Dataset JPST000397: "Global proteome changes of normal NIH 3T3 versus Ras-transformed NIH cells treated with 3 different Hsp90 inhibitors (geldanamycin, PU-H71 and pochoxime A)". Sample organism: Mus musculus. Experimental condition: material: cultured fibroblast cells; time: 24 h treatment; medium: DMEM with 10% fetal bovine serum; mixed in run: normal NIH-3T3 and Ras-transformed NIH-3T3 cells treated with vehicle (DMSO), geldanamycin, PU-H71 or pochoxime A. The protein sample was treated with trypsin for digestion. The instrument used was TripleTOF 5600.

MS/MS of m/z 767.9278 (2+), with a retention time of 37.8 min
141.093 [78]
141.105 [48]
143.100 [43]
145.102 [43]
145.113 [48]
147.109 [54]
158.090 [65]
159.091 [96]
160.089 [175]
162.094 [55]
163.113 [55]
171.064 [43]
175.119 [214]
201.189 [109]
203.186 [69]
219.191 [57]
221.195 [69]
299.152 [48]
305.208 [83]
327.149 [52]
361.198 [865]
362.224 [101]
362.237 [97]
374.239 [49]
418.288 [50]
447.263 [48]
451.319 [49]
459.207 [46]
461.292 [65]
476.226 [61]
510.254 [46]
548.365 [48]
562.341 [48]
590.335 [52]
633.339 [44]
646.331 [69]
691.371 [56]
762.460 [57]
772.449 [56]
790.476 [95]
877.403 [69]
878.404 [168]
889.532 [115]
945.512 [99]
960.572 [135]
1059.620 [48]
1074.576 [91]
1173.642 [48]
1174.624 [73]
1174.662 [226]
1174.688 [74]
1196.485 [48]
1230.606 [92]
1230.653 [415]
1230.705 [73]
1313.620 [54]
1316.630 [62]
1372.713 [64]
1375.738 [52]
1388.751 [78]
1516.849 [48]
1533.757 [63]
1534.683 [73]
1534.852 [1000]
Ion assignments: 175.119: y1; 361.198: y2; 476.226: y3; 646.331: y5; 945.512: y8; 1074.576: y9; 1173.642: y10; 362.237: b1; 590.335: b3; 790.476: b5; 889.532: b6; 960.572: b7; 1059.620: b8; 1174.662: b9; 158.090: y1-NH3; 459.207: y3-NH3; 772.449: b5-H2O; 562.341: a3; 1534.852: precursor; 159.091: W immonium
Top hit: (itraq8)-GVESIVAVDWR 99%
Formula: C62[13C]7H111N18[15N]O20 | Monoisotopic mass: 1533.8458 Da | Mass error: -3.1 ppm | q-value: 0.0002 | Source protein: Eukaryotic translation initiation factor 2D (Eif2d, Q61211) | Organism: Mus musculus | Precursor neutral mass: 1533.841 Da | Stretches of unproven order: S4-I5